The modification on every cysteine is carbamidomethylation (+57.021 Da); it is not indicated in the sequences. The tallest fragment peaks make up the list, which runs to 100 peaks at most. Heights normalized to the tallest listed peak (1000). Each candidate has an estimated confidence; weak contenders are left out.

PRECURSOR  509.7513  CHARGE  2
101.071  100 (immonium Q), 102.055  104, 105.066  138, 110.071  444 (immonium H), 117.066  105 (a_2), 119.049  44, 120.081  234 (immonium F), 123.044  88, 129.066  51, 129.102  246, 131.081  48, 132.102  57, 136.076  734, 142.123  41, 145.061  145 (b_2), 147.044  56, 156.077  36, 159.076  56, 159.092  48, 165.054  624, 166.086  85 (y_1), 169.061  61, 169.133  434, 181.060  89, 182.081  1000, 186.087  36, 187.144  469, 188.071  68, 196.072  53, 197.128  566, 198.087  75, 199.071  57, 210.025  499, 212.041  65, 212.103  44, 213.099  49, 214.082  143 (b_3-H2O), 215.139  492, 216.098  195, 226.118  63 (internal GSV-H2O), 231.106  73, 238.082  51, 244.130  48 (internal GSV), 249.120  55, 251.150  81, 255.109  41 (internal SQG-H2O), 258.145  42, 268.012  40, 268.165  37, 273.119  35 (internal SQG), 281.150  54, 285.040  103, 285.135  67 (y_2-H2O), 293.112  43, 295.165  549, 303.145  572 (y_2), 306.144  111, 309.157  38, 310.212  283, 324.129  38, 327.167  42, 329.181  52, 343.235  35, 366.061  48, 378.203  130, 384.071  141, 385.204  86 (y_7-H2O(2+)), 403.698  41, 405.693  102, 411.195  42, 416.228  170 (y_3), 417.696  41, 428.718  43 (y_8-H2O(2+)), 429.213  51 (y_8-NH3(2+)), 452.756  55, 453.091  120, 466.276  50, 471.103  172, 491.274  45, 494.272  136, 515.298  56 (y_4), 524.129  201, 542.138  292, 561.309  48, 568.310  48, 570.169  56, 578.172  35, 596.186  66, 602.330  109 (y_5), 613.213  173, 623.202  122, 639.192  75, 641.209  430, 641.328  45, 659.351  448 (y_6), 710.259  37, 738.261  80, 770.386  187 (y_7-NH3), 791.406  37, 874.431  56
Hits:
- GSSQGSVIHF	very high
Modified residues: none; Mass error: +0.1 ppm; Matched intensity: 22%; Precursor neutral mass: 1017.488 Da; Residues the ladder does not order: G1-S2, S3-Q4

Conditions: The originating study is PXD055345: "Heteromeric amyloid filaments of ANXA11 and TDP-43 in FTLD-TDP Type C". The sample material stems from Homo sapiens. Recorded for this sample: material: prefrontal cortex, sarkosyl-insoluble filament extract; clinical group: FTLD-TDP type C; extract: sarkosyl-insoluble, chymotrypsin digest; fraction: 2. Digest: chymotrypsin. Recorded with HCD fragmentation (instrument: Q Exactive Plus).